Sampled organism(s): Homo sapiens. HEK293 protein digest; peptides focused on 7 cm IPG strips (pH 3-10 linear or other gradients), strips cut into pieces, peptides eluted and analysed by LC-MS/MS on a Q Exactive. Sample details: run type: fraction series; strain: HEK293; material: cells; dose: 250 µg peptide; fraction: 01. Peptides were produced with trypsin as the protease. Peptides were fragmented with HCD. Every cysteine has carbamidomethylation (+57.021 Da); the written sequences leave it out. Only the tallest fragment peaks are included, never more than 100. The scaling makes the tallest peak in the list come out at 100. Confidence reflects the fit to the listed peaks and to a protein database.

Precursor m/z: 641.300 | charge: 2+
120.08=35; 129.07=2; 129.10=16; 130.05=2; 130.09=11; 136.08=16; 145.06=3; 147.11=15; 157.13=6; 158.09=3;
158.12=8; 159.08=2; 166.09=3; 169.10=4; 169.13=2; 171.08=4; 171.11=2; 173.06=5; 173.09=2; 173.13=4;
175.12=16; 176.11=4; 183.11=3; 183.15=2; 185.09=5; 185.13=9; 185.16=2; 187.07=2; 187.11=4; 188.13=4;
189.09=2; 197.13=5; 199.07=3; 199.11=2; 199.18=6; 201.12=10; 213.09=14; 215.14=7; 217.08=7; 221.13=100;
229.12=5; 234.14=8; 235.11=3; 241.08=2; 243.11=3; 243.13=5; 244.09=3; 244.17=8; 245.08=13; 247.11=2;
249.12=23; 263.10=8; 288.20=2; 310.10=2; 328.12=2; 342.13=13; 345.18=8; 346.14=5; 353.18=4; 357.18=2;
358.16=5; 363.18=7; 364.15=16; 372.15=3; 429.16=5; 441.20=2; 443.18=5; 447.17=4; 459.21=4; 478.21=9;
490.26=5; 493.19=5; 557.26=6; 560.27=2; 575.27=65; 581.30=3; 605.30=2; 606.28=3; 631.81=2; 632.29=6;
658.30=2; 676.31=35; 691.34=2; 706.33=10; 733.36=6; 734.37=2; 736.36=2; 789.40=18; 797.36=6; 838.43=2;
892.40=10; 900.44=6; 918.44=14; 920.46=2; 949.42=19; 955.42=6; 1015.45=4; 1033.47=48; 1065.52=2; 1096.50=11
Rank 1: TFDQ[+0.9840]LTPDESK
Est. probability: 90%
PTMs: deamidation on Q4; Molecular formula: C55H84N12O23; Species: Homo sapiens; Precursor neutral mass: 1280.585 Da; Order not fixed by the main ion series: T1-F2
Annotated peaks:
* 120.08 = F immonium
* 129.10 = y1-H2O
* 130.09 = y1-NH3
* 147.11 = y1
* 171.11 = internal-TP-CO
* 185.09 = internal-PD-CO
* 189.09 = internal-ES-CO
* 197.13 = internal-LT-H2O
* 199.07 = internal-ES-H2O
* 199.11 = internal-TP
* 213.09 = internal-PD
* 215.14 = internal-LT
* 217.08 = internal-ES
* 221.13 = a2
* 234.14 = y2
* 235.11 = internal-FD-CO
* 243.13 = internal-Q[+0.9840]L
* 245.08 = internal-DQ[+0.9840]
* 249.12 = b2
* 263.10 = internal-FD
* 342.13 = internal-PDE
* 345.18 = y3-H2O
* 346.14 = b3-H2O
* 358.16 = internal-DQ[+0.9840]L
* 363.18 = y3
* 364.15 = b3
* 429.16 = internal-PDES
* 443.18 = internal-TPDE
* 459.21 = internal-DQ[+0.9840]LT
* 478.21 = y4
* 493.19 = b4
* 557.26 = y5-H2O
* 575.27 = y5
* 606.28 = b5
* 632.29 = prec-H2O^2
* 658.30 = y6-H2O
* 676.31 = y6
* 789.40 = y7
* 900.44 = y8-H2O
* 918.44 = y8
* 1015.45 = y9-H2O
* 1033.47 = y9